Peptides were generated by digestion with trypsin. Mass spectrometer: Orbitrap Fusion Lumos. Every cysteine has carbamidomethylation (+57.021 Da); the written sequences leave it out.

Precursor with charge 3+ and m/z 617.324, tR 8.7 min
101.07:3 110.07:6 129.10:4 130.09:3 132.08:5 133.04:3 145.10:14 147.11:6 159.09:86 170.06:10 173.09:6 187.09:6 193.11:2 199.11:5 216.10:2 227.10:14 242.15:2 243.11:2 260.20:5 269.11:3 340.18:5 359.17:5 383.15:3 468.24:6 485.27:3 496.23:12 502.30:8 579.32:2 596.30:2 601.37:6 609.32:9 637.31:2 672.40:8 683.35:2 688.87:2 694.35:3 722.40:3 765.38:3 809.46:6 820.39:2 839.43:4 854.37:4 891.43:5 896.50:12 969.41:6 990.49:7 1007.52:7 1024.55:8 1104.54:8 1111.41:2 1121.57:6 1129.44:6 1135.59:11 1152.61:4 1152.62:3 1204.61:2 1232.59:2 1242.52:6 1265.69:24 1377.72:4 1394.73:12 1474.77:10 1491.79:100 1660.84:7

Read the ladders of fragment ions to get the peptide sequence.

Precursor at m/z 617.324 and 3+, hence neutral mass 1848.950 Da.

y ions, from the C-terminus, starting at water plus a proton (19.018):
y1 147.11: +128.09 = K
y2 260.20: +113.09 = L/I
y4 502.30: +242.10 = a mass that would fit N + Q
y5 601.37: +99.07 = V
y6 672.40: +71.03 = A
y7 809.46: +137.06 = H
y8 896.50: +87.04 = S
y9 1024.55: +128.05 = Q
y10 1152.61: +128.06 = Q
y11 1265.69: +113.08 = L/I
y12 1394.73: +129.04 = E
y13 1491.79: +97.06 = P
How far from the last y ion to MH+? 358.17 = a stretch that the mass alone does not identify

Stepping through the b ions from the N-terminus, beginning from a proton (1.007):
b2 173.09: +172.08 = a mass that would fit A + T
b3 359.17: +186.08 = W

These singly charged ions give only part of the sequence: (172.08 Da)WPELQQSHAV(242.10 Da)LK. Any L could be I.

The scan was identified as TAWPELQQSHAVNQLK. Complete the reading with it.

172.08 = TA (calculated 172.085)
242.10 = NQ (calculated 242.102)
The peptide's calculated mass is 1848.948 Da.

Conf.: 99%
Interpreted peaks: immonium Q 101.07; immonium H 110.07; y1-H2O 129.10; y1-NH3 130.09; a2 145.10; y1 147.11; immonium W 159.09; b2 173.09; PE-CO internal 199.11; QS internal 216.10; PE internal 227.10; LQ internal 242.15; NQ internal 243.11; y2 260.20; PEL internal 340.18; b3 359.17; PELQ internal 468.24; y4-NH3 485.27; y4 502.30; PELQQ internal 596.30; y5 601.37; y6 672.40; y12-H2O++ 688.87; y7 809.46; y14++ 839.43; y8 896.50; y9-NH3 1007.52; y9 1024.55; y10-NH3 1135.59; y10 1152.61; y11 1265.69; y12-NH3 1377.72; y12 1394.73; y13-NH3 1474.77; y13 1491.79; y14-NH3 1660.84